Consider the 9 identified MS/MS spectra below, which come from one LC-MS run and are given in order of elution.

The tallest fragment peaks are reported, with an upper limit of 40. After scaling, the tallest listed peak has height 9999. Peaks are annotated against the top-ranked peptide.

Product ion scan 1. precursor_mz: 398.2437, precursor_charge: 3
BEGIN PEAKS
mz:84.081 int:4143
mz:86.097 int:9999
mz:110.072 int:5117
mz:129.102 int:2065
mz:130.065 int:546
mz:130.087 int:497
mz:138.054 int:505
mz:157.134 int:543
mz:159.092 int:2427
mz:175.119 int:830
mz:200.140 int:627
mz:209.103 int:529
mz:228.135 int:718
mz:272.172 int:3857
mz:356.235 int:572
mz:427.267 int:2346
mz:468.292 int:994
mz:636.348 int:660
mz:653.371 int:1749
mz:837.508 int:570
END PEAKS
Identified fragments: 84.081: imm(K-17); 86.097: imm(L/I); 110.072: imm(H); 129.102: y1-18; 130.087: y1-17; 200.140: int NI-28; 209.103: int AH; 228.135: int NI; 356.235: b3; 427.267: b4; 468.292: y4; 636.348: y6-17; 653.371: y6; 837.508: y8
Best candidate: KNIALGQAHIK
P(correct): 90%
Chemical formula: C53H93N17O14
Theoretical neutral mass: 1191.7088 Da
Explained intensity: 78%
Residues the ladder does not order: K1-I3, G6-Q7, A8-K11

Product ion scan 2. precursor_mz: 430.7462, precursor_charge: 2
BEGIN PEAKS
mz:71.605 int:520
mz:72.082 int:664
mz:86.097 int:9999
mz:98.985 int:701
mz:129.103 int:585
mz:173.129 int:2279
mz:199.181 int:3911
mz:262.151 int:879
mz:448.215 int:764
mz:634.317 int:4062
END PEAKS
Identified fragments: 72.082: imm(V); 86.097: imm(L/I); 199.181: a2; 262.151: y2; 448.215: y4; 634.317: y6
Best candidate: ILSVGESR
P(correct): 90%
Chemical formula: C36H65N11O13
Theoretical neutral mass: 859.4763 Da
Explained intensity: 83%
Residues the ladder does not order: S3-V4, G5-E6, S7-R8

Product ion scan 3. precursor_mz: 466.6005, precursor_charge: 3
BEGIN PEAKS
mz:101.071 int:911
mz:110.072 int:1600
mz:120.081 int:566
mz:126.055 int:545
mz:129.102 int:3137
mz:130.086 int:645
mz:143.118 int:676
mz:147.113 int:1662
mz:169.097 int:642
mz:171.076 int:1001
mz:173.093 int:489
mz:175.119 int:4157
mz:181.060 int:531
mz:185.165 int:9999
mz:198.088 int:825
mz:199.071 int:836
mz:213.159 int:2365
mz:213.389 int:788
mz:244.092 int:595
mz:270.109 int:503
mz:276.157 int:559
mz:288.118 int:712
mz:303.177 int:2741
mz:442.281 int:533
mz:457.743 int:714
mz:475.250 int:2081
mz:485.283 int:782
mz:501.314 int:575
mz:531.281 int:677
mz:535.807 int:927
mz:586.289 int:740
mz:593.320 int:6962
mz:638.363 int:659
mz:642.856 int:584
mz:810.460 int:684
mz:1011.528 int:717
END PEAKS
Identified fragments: 169.097: int PA; 173.093: int TA; 175.119: y1; 185.165: a2; 213.159: b2; 270.109: int DTA-18; 288.118: int DTA; 442.281: y4; 485.283: y10^2+; 535.807: y11^2+; 593.320: y12^2+; 642.856: y13^2+; 810.460: y8-17
Best candidate: LVDTAAATGRVPAR
P(correct): 90%
Chemical formula: C59H104N20O19
Theoretical neutral mass: 1396.7787 Da
Explained intensity: 55%
Residues the ladder does not order: A5-R10, V11-A13

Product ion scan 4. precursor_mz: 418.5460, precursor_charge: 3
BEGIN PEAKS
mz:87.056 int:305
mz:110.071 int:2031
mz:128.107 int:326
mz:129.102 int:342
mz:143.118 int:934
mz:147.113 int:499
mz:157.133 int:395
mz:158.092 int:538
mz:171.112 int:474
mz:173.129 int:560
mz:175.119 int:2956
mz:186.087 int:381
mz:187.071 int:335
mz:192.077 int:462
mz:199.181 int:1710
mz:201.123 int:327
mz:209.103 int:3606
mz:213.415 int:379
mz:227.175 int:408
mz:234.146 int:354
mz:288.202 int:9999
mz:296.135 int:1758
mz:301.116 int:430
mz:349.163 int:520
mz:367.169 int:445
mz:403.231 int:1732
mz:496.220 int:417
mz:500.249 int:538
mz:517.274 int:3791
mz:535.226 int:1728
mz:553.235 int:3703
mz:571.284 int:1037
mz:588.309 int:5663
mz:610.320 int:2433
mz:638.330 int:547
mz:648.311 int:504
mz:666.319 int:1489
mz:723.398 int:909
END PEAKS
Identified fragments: 110.071: imm(H); 158.092: y1-17; 175.119: y1; 187.071: b2; 296.135: a3; 571.284: y6-17; 588.309: y6; 648.311: b7-18; 666.319: b7
Best candidate: GEHTAVAEAVGGR
P(correct): 85%
Chemical formula: C51H84N18O19
Theoretical neutral mass: 1252.6160 Da
Explained intensity: 30%
Residues the ladder does not order: G1-E2, H3-A7, E8-G12

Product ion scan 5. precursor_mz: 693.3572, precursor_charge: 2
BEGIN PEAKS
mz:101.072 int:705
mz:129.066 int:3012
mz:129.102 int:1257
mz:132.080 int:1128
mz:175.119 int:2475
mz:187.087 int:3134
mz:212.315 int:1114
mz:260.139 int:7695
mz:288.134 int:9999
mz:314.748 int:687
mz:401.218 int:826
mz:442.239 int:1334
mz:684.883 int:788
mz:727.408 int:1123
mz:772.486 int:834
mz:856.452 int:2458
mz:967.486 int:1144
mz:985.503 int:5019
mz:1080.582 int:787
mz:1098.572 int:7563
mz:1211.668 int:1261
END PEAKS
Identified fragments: 101.072: int AG-28; 129.066: int AG; 129.102: y1-18; 260.139: a2; 288.134: b2; 401.218: b3; 442.239: y4; 727.408: y7; 856.452: y8; 967.486: y9-18; 1098.572: y10
Best candidate: TWLEETLAGHTK
P(correct): 90%
Chemical formula: C62H96N16O20
Theoretical neutral mass: 1384.6987 Da
Explained intensity: 68%
Residues the ladder does not order: T1-W2, T6-A8, G9-K12

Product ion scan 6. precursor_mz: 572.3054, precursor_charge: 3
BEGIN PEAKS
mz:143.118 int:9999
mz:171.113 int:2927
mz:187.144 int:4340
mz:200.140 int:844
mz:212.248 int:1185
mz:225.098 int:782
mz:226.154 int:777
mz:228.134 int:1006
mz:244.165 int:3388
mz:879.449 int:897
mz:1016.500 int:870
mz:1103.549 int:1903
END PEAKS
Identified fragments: 143.118: a2; 171.113: b2; 200.140: int IN-28; 225.098: int SH; 226.154: y2-18; 228.134: int IN; 244.165: y2; 879.449: y7; 1016.500: y8; 1103.549: y9
Best candidate: GITINISHIEYETPK
P(correct): 90%
Chemical formula: C77H123N19O25
Theoretical neutral mass: 1713.8938 Da
Explained intensity: 81%
Residues the ladder does not order: G1-I2, T3-I6, I9-T13, P14-K15

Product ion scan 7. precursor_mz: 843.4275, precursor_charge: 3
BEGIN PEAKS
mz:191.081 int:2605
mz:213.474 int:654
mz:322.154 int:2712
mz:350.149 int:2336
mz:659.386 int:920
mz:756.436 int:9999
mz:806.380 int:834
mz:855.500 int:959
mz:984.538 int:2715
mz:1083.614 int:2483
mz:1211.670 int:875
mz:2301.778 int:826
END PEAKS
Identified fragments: 322.154: a2; 350.149: b2; 659.386: y7; 756.436: y8; 806.380: b7; 855.500: y9; 984.538: y10; 1083.614: y11; 1211.670: y12
Best candidate: YWAGEKAPNNWQVEVPGGTLGVR
P(correct): 90%
Chemical formula: C115H170N32O33
Theoretical neutral mass: 2527.2608 Da
Explained intensity: 85%
Residues the ladder does not order: Y1-W2, A3-A7, P8-W11, G17-R23

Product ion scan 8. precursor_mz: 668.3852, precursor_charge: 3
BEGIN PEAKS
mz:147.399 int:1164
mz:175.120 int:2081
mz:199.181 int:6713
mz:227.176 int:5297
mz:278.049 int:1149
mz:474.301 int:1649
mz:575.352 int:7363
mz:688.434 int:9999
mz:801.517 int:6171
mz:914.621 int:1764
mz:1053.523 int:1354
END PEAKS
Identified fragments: 175.120: y1; 199.181: a2; 227.176: b2; 474.301: y4; 575.352: y5; 688.434: y6; 801.517: y7; 914.621: y8
Best candidate: LLAEGSTGSATTLIITSLVR
P(correct): 90%
Chemical formula: C87H155N23O30
Theoretical neutral mass: 2002.1310 Da
Explained intensity: 92%
Residues the ladder does not order: A3-T12, S17-V19

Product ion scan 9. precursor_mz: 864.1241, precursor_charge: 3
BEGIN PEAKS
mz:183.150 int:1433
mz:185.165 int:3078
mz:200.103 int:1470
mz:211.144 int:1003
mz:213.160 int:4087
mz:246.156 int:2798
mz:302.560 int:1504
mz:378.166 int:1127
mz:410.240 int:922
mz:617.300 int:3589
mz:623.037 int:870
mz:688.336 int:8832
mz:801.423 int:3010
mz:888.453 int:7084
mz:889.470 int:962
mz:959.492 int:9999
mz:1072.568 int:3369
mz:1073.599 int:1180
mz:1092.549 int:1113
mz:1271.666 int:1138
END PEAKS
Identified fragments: 183.150: int PI-28; 185.165: a2; 200.103: int AQ; 211.144: int PI; 213.160: b2; 246.156: y2; 378.166: int VDY; 410.240: int PIAQ; 617.300: y5; 688.336: y6; 801.423: y7; 888.453: y8; 959.492: y9; 1072.568: y10; 1271.666: y12
Best candidate: VLVDYYGTPTPIAQLASLANQEAR
P(correct): 90%
Chemical formula: C116H184N30O37
Theoretical neutral mass: 2589.3439 Da
Explained intensity: 90%
Residues the ladder does not order: V1-L2, V3-I12, A13-Q14, N20-E22, A23-R24

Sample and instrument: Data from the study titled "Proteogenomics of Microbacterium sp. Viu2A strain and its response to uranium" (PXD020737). This one is from Microbacterium sp. Conditions of this sample: strain: Viu2A. Proteolysis was carried out with trypsin. Instrument of acquisition: Q Exactive HF.